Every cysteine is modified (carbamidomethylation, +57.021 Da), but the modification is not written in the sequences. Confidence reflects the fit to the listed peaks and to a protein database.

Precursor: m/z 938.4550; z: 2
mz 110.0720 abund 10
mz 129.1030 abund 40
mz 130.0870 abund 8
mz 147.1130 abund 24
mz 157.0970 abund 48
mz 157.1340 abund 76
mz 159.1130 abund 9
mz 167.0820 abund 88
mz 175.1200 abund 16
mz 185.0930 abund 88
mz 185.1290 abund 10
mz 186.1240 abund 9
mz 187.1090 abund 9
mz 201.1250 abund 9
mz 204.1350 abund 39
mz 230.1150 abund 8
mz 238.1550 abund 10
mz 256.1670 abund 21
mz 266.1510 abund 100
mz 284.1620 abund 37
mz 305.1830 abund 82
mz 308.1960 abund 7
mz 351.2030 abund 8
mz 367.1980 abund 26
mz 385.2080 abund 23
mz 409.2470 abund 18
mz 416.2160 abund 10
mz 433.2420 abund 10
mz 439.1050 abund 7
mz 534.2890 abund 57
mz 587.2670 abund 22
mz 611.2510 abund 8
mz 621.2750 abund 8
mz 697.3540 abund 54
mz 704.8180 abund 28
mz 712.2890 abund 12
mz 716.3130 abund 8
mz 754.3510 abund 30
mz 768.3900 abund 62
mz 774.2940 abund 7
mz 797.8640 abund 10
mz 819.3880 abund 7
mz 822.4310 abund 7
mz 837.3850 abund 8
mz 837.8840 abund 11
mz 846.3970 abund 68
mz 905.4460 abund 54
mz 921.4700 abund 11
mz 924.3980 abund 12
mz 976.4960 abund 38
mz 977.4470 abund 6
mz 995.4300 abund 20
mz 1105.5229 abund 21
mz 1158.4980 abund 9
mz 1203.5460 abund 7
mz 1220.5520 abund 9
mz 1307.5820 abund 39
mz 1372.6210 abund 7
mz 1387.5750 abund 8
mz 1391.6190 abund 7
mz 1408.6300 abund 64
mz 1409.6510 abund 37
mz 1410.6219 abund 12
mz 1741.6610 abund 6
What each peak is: {"y1 +K": 147.11, "y2 +G": 204.14, "y3 +T": 305.18, "y4 +Q": 433.24, "y5 +T": 534.29, "y6 +Y": 697.35, "y7 +A": 768.39, "y8 +H": 905.45, "y9 +A": 976.50, "y10 +E": 1105.52, "y11 +D": 1220.55, "y12 +S": 1307.58, "y13 +T": 1408.63, "y13(2+)": 704.82, "y14(2+) +V": 754.35, "y15(2+) +S": 797.86, "y16(2+) +P": 846.40, "b2 +AL": 185.13, "y1-H2O": 129.10, "y1-NH3": 130.09, "y2-H2O": 186.12, "y2-NH3": 187.11, "y4-NH3": 416.22, "y11-NH3": 1203.55, "y13-NH3": 1391.62, "y16-H2O(2+)": 837.39, "y16-NH3(2+)": 837.88, "b4-H2O": 351.20, "a2": 157.13, "int(PS-CO)": 157.10, "int(PS-H2O)": 167.08, "int(PS)": 185.09, "int(VT)": 201.13, "int(TQ)": 230.12, "int(PSV-H2O)": 266.15, "int(PSV)": 284.16, "int(PSVT)": 385.21, "int(PSVTSD)": 587.27, "immonium H": 110.07}
Matches: {"ALPSVTSDEAHAYTQTGK": 0.99}
Modified residues: none; Formula: C80H126N22O30; Error: -3.0 ppm; Share of listed intensity explained: 82%; Cleavages seen: 16 of 17; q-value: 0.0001; From protein: Isoleucine--tRNA ligase, cytoplasmic (NCU03575, Q1K4T0); Position in protein: 912-929; Residues whose order the peaks leave open: A1-L2

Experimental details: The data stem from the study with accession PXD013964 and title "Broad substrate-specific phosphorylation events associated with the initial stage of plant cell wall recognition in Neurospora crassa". In terms of species, the sample is from Neurospora crassa. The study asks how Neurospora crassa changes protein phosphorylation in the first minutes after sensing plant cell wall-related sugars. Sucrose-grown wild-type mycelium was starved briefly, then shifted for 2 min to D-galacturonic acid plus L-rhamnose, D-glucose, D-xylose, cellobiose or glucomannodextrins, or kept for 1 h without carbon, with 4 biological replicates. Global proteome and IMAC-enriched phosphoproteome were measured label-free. Sample conditions: strain: FGSC 2489; genotype: wild type; medium: Vogel's salts, pre-grown on 2% sucrose; treatment: cellobiose; dose: 0.5%; time: 2 minute. For digestion, trypsin was used. For these measurements the instrument was Q Exactive.